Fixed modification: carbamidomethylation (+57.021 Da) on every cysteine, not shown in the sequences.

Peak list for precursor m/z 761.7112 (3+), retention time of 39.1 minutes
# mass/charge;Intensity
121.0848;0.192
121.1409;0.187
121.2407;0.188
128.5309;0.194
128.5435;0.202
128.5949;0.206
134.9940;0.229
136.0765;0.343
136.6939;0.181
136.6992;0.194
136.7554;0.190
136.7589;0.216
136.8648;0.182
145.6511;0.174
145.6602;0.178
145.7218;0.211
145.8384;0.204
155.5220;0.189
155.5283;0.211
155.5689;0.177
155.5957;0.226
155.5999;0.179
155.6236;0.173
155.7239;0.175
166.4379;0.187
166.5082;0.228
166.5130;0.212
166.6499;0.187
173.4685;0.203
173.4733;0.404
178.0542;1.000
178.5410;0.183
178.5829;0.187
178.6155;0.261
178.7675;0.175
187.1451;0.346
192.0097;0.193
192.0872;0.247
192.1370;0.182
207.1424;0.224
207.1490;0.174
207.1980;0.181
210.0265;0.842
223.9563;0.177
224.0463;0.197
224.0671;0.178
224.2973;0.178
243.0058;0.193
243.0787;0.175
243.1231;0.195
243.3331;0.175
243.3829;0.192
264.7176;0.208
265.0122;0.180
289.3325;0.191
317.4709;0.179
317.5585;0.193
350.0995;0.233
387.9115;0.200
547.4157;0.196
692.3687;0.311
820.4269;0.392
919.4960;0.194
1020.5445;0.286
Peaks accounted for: 692.3687 y6 | 820.4269 y7 | 919.4960 y8 | 1020.5445 y9 | 187.1451 a2 | 136.0765 imm Y
First choice: TIDQWDLYDITVQTLEMAK, low

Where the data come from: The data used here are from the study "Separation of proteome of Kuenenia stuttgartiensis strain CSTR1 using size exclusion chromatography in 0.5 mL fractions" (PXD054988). Species sampled: Candidatus Kuenenia stuttgartensis. Conditions of this sample: run type: fraction series; strain: CSTR1; material: cell extract; extract: size exclusion fraction F3 (0.5 mL); fraction: F3. The peptides result from digestion with trypsin. Recorded with HCD fragmentation (instrument: Orbitrap Fusion).